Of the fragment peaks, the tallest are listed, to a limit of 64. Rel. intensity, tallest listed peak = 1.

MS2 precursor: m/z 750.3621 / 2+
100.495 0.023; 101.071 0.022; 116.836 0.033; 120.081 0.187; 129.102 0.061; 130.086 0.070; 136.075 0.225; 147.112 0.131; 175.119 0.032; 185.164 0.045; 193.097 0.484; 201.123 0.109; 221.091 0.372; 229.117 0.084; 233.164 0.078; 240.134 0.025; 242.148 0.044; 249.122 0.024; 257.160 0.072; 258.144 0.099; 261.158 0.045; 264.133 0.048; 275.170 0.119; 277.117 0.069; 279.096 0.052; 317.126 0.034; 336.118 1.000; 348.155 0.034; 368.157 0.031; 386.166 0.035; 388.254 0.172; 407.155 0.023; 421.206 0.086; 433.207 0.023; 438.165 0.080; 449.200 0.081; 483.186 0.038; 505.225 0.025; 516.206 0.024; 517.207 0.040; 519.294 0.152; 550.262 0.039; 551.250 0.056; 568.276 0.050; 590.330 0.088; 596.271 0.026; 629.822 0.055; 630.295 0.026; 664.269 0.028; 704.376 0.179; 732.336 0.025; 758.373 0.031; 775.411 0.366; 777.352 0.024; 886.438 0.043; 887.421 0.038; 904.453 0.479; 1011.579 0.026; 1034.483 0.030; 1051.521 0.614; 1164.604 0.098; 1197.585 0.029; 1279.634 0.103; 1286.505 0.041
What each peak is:
| m/z | ion |
|---|---|
| 147.112 | y1 |
| 275.170 | y2 |
| 388.254 | y3 |
| 519.294 | y4 |
| 590.330 | y5 |
| 704.376 | y6 |
| 775.411 | y7 |
| 904.453 | y8 |
| 1051.521 | y9 |
| 1164.604 | y10 |
| 1279.634 | y11 |
| 221.091 | b2 |
| 336.118 | b3 |
| 449.200 | b4 |
| 596.271 | b5 |
| 129.102 | y1-H2O |
| 130.086 | y1-NH3 |
| 257.160 | y2-H2O |
| 258.144 | y2-NH3 |
| 886.438 | y8-H2O |
| 887.421 | y8-NH3 |
| 193.097 | a2 |
| 421.206 | a4 |
| 568.276 | a5 |
| 201.123 | int. DL-CO |
| 229.117 | int. DL |
| 233.164 | int. LF-CO |
| 242.148 | int. LQ |
| 249.122 | int. FE-CO |
| 261.158 | int. LF |
| 277.117 | int. FE |
| 279.096 | int. YD |
| 317.126 | int. NAM |
| 348.155 | int. FEA |
| 386.166 | int. EANA |
| 505.225 | int. DLFE |
| 101.071 | immonium Q |
| 120.081 | immonium F |
| 136.075 | immonium Y |
Suggested sequence: GYDLFEANAMLQK
Estimated probability: 99%
Modifications: none
Chemical formula: C67H102N16O21S
Intensity explained: 87%
Residues the ladder does not order: G1-Y2

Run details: The origin of the sample is Marchantia polymorpha. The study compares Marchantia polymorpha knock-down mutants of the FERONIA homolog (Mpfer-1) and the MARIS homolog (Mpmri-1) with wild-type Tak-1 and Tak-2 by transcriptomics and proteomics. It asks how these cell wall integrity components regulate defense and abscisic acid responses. Conditions of this sample: run type: fraction series; material: thallus with rhizoids; pooled conditions: Tak-1, Tak-2, Mpfer-1, Mpmri-1; extract: strong cation exchange fractionation; fraction: SCX fraction 5. The proteins underwent trypsin digestion. MS/MS on Q Exactive Plus, fragmentation by HCD.